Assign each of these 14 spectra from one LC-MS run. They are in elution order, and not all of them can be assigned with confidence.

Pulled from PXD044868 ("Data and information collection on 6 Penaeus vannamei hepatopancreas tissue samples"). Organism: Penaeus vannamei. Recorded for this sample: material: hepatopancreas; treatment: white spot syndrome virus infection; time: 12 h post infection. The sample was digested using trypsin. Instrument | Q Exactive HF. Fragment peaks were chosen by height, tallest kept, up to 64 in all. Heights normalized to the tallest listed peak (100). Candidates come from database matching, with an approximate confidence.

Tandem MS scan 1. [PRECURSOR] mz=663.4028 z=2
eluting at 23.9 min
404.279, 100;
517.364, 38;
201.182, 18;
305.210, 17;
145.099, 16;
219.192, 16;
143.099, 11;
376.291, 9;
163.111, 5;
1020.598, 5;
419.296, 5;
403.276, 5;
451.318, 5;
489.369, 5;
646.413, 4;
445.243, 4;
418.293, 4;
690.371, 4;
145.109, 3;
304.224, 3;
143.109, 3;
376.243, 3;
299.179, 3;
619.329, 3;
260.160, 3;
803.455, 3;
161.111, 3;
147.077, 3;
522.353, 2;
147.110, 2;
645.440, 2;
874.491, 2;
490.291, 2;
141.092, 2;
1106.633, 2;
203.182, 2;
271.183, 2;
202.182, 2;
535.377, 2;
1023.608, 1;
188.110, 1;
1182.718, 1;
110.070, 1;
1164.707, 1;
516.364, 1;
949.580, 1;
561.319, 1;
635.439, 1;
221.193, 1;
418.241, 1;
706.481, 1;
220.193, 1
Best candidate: (+304.21)-ANEALAK(+304.21) via the M+1 peak
ID confidence: probable, 90%
Ion assignments:
- 451.318: y1
- 522.353: y2
- 635.439: y3
- 706.481: y4
- 490.291: b2
- 619.329: b3
- 690.371: b4
- 803.455: b5
- 874.491: b6
- 305.210: cleaved tag

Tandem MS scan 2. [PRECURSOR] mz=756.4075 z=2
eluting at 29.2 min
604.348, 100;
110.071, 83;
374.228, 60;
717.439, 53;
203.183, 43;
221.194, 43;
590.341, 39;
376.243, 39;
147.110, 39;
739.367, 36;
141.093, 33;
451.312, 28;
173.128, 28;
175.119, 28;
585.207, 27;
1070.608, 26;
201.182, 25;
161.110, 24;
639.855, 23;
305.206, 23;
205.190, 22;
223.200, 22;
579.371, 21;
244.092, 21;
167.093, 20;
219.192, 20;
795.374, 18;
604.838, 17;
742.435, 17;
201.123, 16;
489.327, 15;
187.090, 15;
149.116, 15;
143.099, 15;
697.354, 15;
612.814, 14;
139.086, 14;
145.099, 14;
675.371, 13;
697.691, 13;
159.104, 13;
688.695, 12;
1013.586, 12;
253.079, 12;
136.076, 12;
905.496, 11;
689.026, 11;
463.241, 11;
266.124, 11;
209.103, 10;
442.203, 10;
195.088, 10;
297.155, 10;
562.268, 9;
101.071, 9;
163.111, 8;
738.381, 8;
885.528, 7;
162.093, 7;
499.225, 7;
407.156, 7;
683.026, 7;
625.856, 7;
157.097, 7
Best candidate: (+304.21)-AIDIPAQGHAASG
ID confidence: confident, 99%
Ion assignments:
- 442.203: y5
- 499.225: y6
- 795.374: y9
- 376.243: b1
- 489.327: b2
- 717.439: b4
- 885.528: b6
- 1013.586: b7
- 1070.608: b8
- 604.348: b9++
- 639.855: b10++
- 675.371: b11++
- 266.124: internal-GHA
- 297.155: internal-PAQ
- 562.268: internal-PAQGHA
- 101.071: Q immonium
- 110.071: H immonium

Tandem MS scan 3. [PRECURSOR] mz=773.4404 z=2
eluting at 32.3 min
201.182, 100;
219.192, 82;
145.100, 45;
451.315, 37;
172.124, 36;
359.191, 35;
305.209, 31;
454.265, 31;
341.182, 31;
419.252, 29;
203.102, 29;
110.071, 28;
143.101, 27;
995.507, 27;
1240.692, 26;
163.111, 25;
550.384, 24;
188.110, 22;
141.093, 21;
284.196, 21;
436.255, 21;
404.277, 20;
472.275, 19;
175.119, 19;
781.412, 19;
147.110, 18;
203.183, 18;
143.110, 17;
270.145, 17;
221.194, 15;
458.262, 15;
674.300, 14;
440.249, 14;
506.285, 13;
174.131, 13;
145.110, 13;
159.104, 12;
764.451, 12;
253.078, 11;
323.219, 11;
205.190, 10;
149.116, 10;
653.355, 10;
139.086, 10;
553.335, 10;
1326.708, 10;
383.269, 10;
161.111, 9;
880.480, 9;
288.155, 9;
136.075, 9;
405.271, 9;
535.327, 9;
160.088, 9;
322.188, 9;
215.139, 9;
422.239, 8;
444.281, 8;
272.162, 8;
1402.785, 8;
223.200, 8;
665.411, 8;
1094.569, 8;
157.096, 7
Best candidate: (+304.21)-NSFQVDVK(+304.21) via the M+1 peak
ID confidence: probable, 90%
Ion assignments:
- 451.315: y1
- 550.384: y2
- 665.411: y3
- 419.252: b1
- 506.285: b2
- 653.355: b3
- 781.412: b4
- 880.480: b5
- 995.507: b6
- 1094.569: b7
- 305.209: cleaved tag

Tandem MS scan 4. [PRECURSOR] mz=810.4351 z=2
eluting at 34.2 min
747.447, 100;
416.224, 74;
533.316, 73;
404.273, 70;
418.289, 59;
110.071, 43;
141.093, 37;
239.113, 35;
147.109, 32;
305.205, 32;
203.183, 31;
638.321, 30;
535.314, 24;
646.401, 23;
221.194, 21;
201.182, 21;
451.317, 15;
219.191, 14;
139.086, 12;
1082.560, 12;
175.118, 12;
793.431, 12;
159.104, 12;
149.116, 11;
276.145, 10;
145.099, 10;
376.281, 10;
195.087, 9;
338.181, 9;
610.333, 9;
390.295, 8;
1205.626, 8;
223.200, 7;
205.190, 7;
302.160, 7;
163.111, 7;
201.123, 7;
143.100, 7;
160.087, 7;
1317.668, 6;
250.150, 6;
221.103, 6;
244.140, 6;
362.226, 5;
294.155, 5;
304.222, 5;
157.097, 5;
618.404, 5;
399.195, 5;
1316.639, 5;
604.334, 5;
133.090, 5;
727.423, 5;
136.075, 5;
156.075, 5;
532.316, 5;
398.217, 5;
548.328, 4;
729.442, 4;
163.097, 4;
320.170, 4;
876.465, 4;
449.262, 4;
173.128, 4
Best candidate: HTVLSPEEFEK(+304.21)
ID confidence: likely, 65%
Ion assignments:
- 451.317: y1
- 727.423: y3
- 1082.560: y6
- 239.113: b2
- 338.181: b3
- 221.103: b2-H2O
- 320.170: b3-H2O
- 110.071: H immonium

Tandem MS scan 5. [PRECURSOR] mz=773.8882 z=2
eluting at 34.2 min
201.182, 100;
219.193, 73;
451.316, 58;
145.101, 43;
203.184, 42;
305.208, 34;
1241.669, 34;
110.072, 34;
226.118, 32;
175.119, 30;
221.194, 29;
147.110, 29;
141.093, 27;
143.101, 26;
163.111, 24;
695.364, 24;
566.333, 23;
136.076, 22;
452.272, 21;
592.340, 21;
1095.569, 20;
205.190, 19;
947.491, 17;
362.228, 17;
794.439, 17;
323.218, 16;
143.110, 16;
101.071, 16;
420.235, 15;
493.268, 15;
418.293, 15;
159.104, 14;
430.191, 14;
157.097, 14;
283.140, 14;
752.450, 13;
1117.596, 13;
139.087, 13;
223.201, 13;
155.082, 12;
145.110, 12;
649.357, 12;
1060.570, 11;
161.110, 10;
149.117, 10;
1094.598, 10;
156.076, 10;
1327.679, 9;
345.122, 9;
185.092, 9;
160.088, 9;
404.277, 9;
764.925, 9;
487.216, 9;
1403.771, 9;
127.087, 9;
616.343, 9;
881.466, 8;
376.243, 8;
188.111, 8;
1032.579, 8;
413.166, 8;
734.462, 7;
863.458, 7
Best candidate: (+304.21)-GMVGPSGGLGPQGE
ID confidence: likely, 80%
Ion assignments:
- 430.191: y4
- 487.216: y5
- 362.228: b1
- 493.268: b2
- 592.340: b3
- 649.357: b4
- 947.491: b8
- 1060.570: b9
- 1117.596: b10
- 413.166: y4-NH3
- 1032.579: a9
- 101.071: Q immonium
- 305.208: cleaved tag

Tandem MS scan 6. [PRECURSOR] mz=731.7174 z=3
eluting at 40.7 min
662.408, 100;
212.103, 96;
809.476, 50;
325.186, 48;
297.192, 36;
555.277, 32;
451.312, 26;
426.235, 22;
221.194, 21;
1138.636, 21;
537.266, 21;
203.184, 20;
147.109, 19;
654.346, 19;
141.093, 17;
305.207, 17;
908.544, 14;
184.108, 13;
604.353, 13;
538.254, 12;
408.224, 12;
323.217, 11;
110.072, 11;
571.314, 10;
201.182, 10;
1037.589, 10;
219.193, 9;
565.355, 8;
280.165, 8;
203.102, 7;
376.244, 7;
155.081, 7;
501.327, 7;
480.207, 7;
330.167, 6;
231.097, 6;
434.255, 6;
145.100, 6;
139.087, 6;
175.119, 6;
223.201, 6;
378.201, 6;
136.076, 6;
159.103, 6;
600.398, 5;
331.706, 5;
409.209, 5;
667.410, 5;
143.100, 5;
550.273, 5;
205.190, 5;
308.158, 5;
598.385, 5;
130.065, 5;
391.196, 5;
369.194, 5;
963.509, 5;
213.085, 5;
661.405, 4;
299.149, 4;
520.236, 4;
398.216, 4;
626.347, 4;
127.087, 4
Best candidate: (+304.21)-EHPSFASGISYDK(+304.21)F
ID confidence: possible, 60%
Ion assignments:
- 598.385: y2
- 963.509: y5
- 434.255: b1
- 571.314: b2
- 378.201: b4++
- 369.194: b4-H2O++
- 550.273: b8-H2O++
- 110.072: H immonium
- 136.076: Y immonium

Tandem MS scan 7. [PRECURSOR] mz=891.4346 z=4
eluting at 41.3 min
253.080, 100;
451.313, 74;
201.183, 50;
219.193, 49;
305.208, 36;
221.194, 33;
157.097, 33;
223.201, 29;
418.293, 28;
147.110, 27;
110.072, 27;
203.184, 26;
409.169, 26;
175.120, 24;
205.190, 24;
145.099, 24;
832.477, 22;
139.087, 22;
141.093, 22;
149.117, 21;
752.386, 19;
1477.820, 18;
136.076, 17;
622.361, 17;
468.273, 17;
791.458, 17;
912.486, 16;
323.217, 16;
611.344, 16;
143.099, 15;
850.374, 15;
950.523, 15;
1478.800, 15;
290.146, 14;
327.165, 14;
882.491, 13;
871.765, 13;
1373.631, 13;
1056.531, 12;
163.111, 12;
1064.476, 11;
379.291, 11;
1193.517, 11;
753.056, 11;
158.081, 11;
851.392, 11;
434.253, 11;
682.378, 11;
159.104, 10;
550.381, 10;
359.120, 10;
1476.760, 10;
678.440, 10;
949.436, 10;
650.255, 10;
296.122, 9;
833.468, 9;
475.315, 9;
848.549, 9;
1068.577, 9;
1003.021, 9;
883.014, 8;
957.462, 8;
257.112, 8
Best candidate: (+304.21)-YVDEK(+304.21)PQMFQEHNLEDVTVC(+57.02)AEDR via the M+2 peak
ID confidence: possible, 40%
Next best: (+304.21)-YVDEK(+304.21)PQMFQEHN(+0.98)LEDVTVC(+57.02)AEDR via the M+1 peak (unlikely, 15%); (+304.21)-YVDEK(+304.21)PQ(+0.98)MFQEHNLEDVTVC(+57.02)AEDR via the M+1 peak (unlikely, 15%); (+304.21)-YVDEK(+304.21)PQMFQ(+0.98)EHNLEDVTVC(+57.02)AEDR via the M+1 peak (unlikely, 15%)
Deamidation and a 13C precursor both add about 1 Da.
Ion assignments for the leading candidate:
- 175.120: y1
- 290.146: y2
- 650.255: y5
- 850.374: y7
- 949.436: y8
- 1064.476: y9
- 1193.517: y10
- 468.273: b1
- 682.378: b3
- 622.361: b5++
- 752.386: b13+++
- 110.072: H immonium
- 136.076: Y immonium

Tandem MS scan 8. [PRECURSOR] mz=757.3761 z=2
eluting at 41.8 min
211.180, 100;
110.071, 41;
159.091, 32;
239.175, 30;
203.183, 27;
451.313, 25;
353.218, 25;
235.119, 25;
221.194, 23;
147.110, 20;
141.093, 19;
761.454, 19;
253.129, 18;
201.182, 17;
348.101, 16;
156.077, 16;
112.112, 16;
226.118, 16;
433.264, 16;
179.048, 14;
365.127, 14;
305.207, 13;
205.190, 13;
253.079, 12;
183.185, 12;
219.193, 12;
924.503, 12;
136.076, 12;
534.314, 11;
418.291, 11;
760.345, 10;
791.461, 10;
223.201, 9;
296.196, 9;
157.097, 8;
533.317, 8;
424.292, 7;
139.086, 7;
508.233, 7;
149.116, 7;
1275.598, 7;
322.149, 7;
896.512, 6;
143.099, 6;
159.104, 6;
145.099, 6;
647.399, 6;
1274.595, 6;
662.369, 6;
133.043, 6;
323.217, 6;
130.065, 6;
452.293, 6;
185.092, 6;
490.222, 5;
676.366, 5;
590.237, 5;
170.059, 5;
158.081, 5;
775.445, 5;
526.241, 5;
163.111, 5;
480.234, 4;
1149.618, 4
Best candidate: (+304.21)-QTINYPQWC(+57.02)
ID confidence: probable, 85%
Ion assignments:
- 179.048: y1
- 365.127: y2
- 590.237: y4
- 433.264: b1
- 534.314: b2
- 647.399: b3
- 761.454: b4
- 924.503: b5
- 1149.618: b7
- 896.512: a5
- 133.043: C(cam) immonium
- 136.076: Y immonium
- 159.091: W immonium

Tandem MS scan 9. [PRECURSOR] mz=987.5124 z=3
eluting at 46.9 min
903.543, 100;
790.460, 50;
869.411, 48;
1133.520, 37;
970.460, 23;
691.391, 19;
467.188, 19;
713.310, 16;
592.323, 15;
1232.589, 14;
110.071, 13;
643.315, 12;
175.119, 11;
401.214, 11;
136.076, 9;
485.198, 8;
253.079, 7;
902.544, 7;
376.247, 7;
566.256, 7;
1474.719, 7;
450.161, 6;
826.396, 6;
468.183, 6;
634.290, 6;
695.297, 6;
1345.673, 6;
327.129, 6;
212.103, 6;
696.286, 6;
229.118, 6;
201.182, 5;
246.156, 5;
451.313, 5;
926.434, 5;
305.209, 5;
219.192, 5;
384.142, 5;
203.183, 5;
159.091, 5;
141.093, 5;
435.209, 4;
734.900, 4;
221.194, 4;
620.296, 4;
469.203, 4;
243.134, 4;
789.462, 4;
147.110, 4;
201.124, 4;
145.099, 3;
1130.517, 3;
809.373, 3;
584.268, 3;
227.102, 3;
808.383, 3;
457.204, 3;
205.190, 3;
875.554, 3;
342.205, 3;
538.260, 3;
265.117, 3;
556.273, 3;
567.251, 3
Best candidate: (+304.21)-ATDVVIPNN(+0.98)GTVELVYTPEGGQPER
ID confidence: possible, 50%
Next best: (+304.21)-ATDVVIPNNGTVELVYTPEGGQPER via the M+1 peak (unlikely, 35%); (+304.21)-ATDVVIPN(+0.98)NGTVELVYTPEGGQPER (unlikely, 5%)
Ion assignments for the leading candidate:
- 175.119: y1
- 401.214: y3
- 643.315: y6
- 869.411: y8
- 435.209: y8++
- 970.460: y9
- 1133.520: y10
- 1232.589: y11
- 1345.673: y12
- 1474.719: y13
- 376.247: b1
- 592.323: b3
- 691.391: b4
- 790.460: b5
- 903.543: b6
- 875.554: a6
- 201.124: internal-TV
- 212.103: internal-PN
- 227.102: internal-PE
- 229.118: internal-VE
- 243.134: internal-EL
- 265.117: internal-YT
- 327.129: internal-PNN(+0.98)
- 342.205: internal-VEL
- 469.203: internal-PEGGQ
- 485.198: internal-PNN(+0.98)GT
- 566.256: internal-PEGGQP
- 584.268: internal-PNN(+0.98)GTV
- 136.076: Y immonium

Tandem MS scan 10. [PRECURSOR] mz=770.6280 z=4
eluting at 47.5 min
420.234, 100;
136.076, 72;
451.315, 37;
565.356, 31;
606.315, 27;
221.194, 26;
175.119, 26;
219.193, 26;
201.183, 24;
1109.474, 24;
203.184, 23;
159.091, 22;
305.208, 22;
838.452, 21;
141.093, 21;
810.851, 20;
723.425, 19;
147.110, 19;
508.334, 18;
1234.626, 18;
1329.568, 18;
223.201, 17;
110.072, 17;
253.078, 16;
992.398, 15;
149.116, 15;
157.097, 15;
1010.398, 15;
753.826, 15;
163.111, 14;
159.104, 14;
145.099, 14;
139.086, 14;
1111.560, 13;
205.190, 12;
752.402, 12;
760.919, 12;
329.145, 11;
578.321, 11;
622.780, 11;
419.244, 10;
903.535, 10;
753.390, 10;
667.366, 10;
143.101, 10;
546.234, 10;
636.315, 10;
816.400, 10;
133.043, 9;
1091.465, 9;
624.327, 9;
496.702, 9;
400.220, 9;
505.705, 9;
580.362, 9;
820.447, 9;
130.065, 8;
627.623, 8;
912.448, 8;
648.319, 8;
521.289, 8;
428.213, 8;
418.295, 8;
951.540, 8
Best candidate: (+304.21)-NNDC(+57.02)DSVYGIVGDGVVC(+57.02)IDGTGGK(+304.21)
ID confidence: probable, 90%
Ion assignments:
- 451.315: y1
- 508.334: y2
- 565.356: y3
- 723.425: y5
- 838.452: y6
- 951.540: y7
- 1111.560: y8
- 648.319: b3
- 1010.398: b6
- 1109.474: b7
- 1329.568: b9
- 820.447: y6-H2O
- 992.398: b6-H2O
- 1091.465: b7-H2O
- 329.145: internal-VGDG
- 133.043: C(cam) immonium
- 136.076: Y immonium
- 305.208: cleaved tag

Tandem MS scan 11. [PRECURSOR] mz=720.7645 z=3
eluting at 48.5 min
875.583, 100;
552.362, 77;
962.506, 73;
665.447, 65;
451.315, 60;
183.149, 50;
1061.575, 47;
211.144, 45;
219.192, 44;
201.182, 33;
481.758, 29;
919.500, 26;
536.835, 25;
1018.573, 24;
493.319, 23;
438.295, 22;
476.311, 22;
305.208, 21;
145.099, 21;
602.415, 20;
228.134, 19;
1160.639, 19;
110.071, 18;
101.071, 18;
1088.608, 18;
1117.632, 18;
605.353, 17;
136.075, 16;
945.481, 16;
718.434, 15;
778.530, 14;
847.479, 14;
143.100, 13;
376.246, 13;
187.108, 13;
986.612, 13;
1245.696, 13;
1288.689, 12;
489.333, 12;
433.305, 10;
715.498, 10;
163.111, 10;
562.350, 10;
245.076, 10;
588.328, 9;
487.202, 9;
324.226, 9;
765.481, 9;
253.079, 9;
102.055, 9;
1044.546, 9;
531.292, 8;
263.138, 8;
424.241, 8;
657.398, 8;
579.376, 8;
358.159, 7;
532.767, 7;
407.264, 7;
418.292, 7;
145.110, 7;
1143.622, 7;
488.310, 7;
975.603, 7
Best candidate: (+304.21)-ALLLEEDPPLSVQK(+304.21)
ID confidence: probable, 90%
Ion assignments:
- 451.315: y1
- 579.376: y2
- 765.481: y4
- 975.603: y6
- 488.310: y6++
- 536.835: y7++
- 376.246: b1
- 489.333: b2
- 602.415: b3
- 715.498: b4
- 1088.608: b7
- 433.305: y1-H2O
- 562.350: y2-NH3
- 101.071: Q immonium
- 102.055: E immonium

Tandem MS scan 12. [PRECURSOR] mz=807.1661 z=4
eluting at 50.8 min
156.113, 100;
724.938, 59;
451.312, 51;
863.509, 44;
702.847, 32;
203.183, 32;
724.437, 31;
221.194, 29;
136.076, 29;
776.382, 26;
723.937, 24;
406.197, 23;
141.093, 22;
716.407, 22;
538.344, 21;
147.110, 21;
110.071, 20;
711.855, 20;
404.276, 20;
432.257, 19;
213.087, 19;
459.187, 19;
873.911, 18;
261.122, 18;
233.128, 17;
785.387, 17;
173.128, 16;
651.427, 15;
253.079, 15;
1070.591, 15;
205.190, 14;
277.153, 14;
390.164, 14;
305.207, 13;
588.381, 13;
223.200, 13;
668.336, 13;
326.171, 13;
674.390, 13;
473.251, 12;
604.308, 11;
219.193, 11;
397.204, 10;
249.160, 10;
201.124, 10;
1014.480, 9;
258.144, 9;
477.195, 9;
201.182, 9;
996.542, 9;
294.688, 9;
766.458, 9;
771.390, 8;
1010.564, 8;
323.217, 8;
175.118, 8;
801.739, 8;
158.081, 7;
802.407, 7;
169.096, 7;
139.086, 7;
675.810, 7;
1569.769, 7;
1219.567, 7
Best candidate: (+304.21)-HWHLVDDQSFPYESVAFPDLSK(+304.21)
ID confidence: probable, 90%
Ion assignments:
- 451.312: y1
- 538.344: y2
- 651.427: y3
- 766.458: y4
- 863.509: y5
- 432.257: y5++
- 1010.564: y6
- 604.308: b7++
- 668.336: b8++
- 711.855: b9++
- 1569.769: b10
- 785.387: b10++
- 702.847: b9-H2O++
- 776.382: b10-H2O++
- 1014.480: b14-H2O++
- 258.144: internal-SVA
- 326.171: internal-PDL
- 390.164: internal-PYE
- 477.195: internal-PYES
- 110.071: H immonium
- 136.076: Y immonium

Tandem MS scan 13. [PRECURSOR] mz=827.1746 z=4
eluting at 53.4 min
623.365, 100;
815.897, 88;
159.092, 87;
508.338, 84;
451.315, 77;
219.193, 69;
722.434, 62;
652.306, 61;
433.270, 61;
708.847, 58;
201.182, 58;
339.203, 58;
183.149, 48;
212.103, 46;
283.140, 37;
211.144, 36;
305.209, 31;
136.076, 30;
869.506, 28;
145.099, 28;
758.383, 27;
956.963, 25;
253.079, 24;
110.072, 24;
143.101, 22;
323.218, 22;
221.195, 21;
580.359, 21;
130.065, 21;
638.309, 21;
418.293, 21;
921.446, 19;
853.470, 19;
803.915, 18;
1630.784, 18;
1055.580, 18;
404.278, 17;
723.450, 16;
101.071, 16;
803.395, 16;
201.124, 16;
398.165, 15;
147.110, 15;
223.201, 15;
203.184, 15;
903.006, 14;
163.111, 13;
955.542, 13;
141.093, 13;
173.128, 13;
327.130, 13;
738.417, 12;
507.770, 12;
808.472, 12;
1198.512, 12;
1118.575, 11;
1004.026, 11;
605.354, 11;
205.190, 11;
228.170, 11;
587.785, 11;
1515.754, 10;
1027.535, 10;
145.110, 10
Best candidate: (+304.21)-QPAHFEC(+57.02)ELVDPNAPIQWFVN(+0.98)GK(+304.21)
ID confidence: confident, 99%
Ion assignments:
- 451.315: y1
- 508.338: y2
- 623.365: y3
- 722.434: y4
- 869.506: y5
- 1055.580: y6
- 433.270: b1
- 738.417: b4
- 507.770: b6++
- 587.785: b7++
- 652.306: b8++
- 708.847: b9++
- 1515.754: b10
- 758.383: b10++
- 1630.784: b11
- 815.897: b11++
- 921.446: b13++
- 956.963: b14++
- 605.354: y3-H2O
- 183.149: internal-PI-CO
- 211.144: internal-PI
- 212.103: internal-PN
- 283.140: internal-PNA
- 327.130: internal-DPN
- 339.203: internal-PIQ
- 398.165: internal-DPNA
- 101.071: Q immonium
- 110.072: H immonium
- 159.092: W immonium

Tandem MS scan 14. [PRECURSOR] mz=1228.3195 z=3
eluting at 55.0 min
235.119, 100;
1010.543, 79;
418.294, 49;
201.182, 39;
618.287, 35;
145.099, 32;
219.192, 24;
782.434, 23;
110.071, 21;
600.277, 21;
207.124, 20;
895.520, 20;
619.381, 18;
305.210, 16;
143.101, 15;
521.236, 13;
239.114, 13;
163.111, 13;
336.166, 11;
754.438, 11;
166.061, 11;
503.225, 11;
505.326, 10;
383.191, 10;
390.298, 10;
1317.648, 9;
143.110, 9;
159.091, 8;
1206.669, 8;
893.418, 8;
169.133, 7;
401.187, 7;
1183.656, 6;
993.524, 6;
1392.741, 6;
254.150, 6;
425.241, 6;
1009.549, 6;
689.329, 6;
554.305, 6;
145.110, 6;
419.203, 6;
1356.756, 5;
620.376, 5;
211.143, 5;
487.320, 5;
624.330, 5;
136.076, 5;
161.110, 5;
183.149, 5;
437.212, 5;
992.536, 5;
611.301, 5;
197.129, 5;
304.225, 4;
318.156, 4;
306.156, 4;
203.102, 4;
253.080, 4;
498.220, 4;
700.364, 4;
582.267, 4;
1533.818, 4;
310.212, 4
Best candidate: (+304.21)-LSNYLDPVGELQWNK(+304.21)PIVDGFAPHTTY
ID confidence: confident, 99%
Ion assignments:
- 521.236: y4
- 618.287: y5
- 689.329: y6
- 893.418: y8
- 1317.648: y12
- 418.294: b1
- 505.326: b2
- 619.381: b3
- 782.434: b4
- 895.520: b5
- 1010.543: b6
- 1206.669: b8
- 1392.741: b10
- 1183.656: b15++
- 503.225: y4-H2O
- 600.277: y5-H2O
- 336.166: y6-H2O++
- 487.320: b2-H2O
- 992.536: b6-H2O
- 993.524: b6-NH3
- 390.298: a1
- 754.438: a4
- 169.133: internal-PV-CO
- 183.149: internal-PI-CO
- 197.129: internal-PV
- 203.102: internal-TT
- 207.124: internal-PH-CO
- 211.143: internal-PI
- 235.119: internal-PH
- 239.114: internal-HT
- 254.150: internal-PVG
- 306.156: internal-APH
- 310.212: internal-PIV
- 383.191: internal-PVGE
- 425.241: internal-LDPV
- 437.212: internal-PHTT
- 110.071: H immonium
- 136.076: Y immonium
- 159.091: W immonium